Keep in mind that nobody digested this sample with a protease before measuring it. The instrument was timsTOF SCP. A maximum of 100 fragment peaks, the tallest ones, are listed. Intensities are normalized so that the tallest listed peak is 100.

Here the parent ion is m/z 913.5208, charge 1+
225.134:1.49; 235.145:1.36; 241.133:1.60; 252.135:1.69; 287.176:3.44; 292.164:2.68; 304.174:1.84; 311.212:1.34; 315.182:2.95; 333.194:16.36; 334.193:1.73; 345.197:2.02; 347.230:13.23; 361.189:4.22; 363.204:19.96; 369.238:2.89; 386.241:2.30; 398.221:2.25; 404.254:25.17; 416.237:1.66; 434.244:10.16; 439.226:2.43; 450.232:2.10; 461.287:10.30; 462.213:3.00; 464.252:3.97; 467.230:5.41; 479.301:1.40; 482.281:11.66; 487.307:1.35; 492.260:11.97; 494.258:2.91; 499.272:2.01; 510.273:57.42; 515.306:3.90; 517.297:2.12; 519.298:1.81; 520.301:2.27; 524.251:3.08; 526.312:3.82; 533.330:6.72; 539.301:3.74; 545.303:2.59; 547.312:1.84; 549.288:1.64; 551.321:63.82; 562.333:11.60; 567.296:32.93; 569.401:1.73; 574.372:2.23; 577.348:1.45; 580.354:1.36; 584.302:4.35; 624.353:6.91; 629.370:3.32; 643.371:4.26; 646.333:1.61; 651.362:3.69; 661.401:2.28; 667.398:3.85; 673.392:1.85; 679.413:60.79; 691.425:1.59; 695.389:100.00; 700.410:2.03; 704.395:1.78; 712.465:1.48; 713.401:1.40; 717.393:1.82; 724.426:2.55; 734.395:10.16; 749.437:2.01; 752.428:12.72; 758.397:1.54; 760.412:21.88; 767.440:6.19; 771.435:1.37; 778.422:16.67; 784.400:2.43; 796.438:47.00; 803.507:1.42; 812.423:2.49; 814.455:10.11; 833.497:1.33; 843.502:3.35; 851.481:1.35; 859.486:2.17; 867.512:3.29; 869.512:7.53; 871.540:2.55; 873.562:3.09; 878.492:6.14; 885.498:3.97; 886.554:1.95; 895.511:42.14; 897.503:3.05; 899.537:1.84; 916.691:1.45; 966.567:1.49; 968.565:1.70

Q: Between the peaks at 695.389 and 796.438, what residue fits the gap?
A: With a residue mass of 101.048, threonine (T) matches the gap of 101.049.

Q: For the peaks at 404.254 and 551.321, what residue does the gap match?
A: The residue mass of phenylalanine (F) is 147.068, which matches the gap of 147.067.

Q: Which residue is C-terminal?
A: Valine, i.e. V.

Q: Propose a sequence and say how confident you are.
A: {"AYKFGKTV": "99%"}

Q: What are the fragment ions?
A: 347.23 y(3), 404.25 y(4), 551.32 y(5), 679.41 y(6), 363.20 b(3), 510.27 b(4), 567.30 b(5), 695.39 b(6), 796.44 b(7), 386.24 y(4)-H2O, 661.40 y(6)-H2O, 492.26 b(4)-H2O, 549.29 b(5)-H2O, 778.42 b(7)-H2O, 482.28 a(4), 539.30 a(5), 667.40 a(6), 895.51 precursor-H2O, 287.18 internal GKT, 292.16 internal YK, 333.19 internal KFG, 434.24 internal FGKT, 461.29 internal KFGK, 334.19 internal KFG isotope